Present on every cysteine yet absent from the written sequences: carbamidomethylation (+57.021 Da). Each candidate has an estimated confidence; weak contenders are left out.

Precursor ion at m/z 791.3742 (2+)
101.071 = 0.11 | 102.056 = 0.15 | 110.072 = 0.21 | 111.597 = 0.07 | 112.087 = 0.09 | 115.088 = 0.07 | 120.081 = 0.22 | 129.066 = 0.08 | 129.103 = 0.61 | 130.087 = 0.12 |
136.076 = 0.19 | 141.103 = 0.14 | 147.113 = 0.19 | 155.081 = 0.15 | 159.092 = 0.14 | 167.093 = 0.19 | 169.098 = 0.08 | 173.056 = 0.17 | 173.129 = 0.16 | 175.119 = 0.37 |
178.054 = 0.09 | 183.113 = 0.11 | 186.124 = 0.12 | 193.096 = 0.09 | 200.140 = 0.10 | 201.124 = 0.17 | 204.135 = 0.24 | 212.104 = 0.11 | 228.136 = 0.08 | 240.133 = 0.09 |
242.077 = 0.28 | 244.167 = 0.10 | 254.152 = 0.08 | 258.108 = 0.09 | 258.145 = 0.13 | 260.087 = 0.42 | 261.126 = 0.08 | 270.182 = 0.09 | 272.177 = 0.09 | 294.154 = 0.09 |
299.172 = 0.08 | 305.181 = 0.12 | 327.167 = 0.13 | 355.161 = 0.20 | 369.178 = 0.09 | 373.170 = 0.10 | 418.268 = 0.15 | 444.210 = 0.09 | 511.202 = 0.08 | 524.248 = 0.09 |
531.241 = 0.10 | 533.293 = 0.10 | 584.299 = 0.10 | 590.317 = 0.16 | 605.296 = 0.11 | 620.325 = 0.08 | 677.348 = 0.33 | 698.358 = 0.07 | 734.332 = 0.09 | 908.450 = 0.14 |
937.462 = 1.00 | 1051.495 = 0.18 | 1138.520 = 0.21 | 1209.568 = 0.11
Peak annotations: none made
Sequences that fit: no reliable match
Measured neutral mass: 1580.734 Da

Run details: The study covers Escherichia coli and Homo sapiens. Sample details: strain: HEK-293; material: cells; method: Q Exactive, data-dependent HCD, unlabeled. Proteins were subjected to digestion with trypsin. Fragmentation method: HCD.